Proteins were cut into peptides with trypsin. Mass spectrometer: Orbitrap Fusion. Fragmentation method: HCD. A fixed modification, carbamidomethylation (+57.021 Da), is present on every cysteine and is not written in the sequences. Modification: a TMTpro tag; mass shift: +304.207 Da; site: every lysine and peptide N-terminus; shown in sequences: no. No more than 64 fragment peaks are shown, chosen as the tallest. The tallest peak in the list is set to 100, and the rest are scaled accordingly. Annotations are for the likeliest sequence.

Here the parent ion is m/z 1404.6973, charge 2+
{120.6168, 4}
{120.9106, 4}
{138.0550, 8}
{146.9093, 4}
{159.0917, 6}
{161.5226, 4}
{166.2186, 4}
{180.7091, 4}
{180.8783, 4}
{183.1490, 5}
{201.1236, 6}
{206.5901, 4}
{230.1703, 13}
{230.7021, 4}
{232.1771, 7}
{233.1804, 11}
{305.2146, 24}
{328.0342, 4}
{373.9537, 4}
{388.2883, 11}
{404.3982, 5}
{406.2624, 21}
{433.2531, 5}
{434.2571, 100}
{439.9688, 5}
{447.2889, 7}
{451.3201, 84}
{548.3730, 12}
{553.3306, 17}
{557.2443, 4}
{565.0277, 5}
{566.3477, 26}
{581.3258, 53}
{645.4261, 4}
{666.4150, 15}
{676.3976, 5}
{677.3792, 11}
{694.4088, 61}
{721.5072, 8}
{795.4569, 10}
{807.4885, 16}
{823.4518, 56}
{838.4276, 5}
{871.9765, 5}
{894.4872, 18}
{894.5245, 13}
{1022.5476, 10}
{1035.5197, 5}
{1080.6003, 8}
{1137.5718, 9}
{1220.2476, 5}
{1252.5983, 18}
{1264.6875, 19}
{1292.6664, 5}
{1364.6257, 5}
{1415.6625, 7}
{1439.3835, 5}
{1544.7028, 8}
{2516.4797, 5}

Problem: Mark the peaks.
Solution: y1 = 451.3201, y2 = 566.3477, y4 = 807.4885, y5 = 894.5245, y6 = 1080.6003, y8 = 1264.6875, b1 = 434.2571, b2 = 581.3258, b3 = 694.4088, b4 = 823.4518, b5 = 894.4872, b6 = 1022.5476, b7 = 1137.5718, b8 = 1252.5983, b9 = 1415.6625, b10 = 1544.7028, y3-NH3 = 677.3792, b3-H2O = 676.3976, a1 = 406.2624, a2 = 553.3306, a3 = 666.4150, a4 = 795.4569, SL internal = 201.1236, imm(W) = 159.0917, cleaved tag = 305.2146

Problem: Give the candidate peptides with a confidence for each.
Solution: EFLEAQDDYEPSWSLQDK
Assignment confidence: 99%
Other candidates: none

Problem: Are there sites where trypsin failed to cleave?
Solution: Missed cleavages: none.

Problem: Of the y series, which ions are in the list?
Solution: y1, y2, y4, y5, y6 and y8.

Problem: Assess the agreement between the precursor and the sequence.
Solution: With a calculated m/z of 1404.6966, the error comes to +0.5 ppm.

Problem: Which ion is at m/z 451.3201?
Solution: At m/z 451.3201: y1, corresponding to the last residue (K), charge 1+.